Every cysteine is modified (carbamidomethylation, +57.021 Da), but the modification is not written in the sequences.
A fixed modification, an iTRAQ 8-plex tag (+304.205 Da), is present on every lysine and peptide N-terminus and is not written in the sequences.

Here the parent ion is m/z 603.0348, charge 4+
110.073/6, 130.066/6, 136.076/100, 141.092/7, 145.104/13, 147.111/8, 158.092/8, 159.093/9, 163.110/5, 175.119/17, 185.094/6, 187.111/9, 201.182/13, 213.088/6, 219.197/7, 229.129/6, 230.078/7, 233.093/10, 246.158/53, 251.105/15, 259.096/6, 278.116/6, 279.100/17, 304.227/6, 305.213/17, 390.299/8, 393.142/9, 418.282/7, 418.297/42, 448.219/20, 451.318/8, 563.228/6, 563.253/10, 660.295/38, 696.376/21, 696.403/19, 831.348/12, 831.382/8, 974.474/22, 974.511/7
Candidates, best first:
1. IYDYDVYNDLGNPDSN(+0.98)AR (prob. 0.90)
Modified residues: deamidation on N16; Theoretical neutral mass: 2408.1075 Da; Mass error: +1.1 ppm; Share of listed intensity explained: 72%; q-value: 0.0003; Precursor neutral mass: 2408.110 Da
Peak annotations: 136.076 imm Y | 158.092 y1-NH3 | 175.119 y1 | 185.094 PD-CO internal | 213.088 PD internal | 229.129 y2-NH3 | 230.078 ND internal | 246.158 y2 | 251.105 YD-CO internal | 278.116 YN internal | 279.100 YD internal | 305.213 cleaved tag | 390.299 a1 | 393.142 YND internal | 418.297 b1 | 448.219 y4 | 660.295 y6 | 696.376 b3 | 831.348 y8 | 974.474 b5

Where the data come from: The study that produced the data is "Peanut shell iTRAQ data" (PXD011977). Sample from Arachis hypogaea. Conditions of this sample: run type: fraction series; material: shell; extract: high-pH reversed-phase peptide fraction; itraq channels: mixed treatment conditions. Enzyme used for proteolysis: trypsin. Mass spectrometer used: TripleTOF 5600.